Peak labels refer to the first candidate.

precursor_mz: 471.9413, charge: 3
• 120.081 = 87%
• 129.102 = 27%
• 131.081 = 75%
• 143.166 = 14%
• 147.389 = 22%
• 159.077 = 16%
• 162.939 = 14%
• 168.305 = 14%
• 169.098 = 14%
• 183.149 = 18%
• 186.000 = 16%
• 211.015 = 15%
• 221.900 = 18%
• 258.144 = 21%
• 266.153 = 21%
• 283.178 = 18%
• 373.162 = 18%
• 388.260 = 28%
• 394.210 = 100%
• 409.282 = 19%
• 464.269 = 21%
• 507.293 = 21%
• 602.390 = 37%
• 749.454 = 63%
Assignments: y3+ +IQK (388.260); y5+ +TL (602.390); y6+ +F (749.454); b2+ +SA (159.077); y1-H2O+ (129.102); y2-NH3+ (258.144); a2+ (131.081); internal-AP (169.098); internal-PPAQ (394.210); internal-PPAQL (507.293); imm F (120.081)
Rank 1: SAPPAQLFTLIQK
Confidence in the match: fairly high, 90%
Alternative assignments: n/a
Modifications: none | Formula: C66H108N16O18 | Intensity explained: 68% | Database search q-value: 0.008 | Protein match: Uncharacterized protein LOC113503217 isoform X1 (LOC113503217, A0A7E5WJJ8) | Taxon: Trichoplusia ni

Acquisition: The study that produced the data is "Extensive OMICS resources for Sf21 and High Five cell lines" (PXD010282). The study's record names Spodoptera frugiperda and Trichoplusia ni. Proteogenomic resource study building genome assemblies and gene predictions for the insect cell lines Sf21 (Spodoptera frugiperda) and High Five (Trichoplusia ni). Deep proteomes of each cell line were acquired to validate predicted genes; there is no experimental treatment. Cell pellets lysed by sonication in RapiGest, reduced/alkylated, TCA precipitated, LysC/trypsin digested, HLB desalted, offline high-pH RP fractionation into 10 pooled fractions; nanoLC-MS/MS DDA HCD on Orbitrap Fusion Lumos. Conditions of this sample: strain: High Five; material: cells; extract: tryptic peptides, high pH reversed-phase prefractionated; method: MaxQuant Andromeda peak list, HCD FTMS. enzyme=trypsin. The software merged each recognised isotope cluster into one peak at charge 1.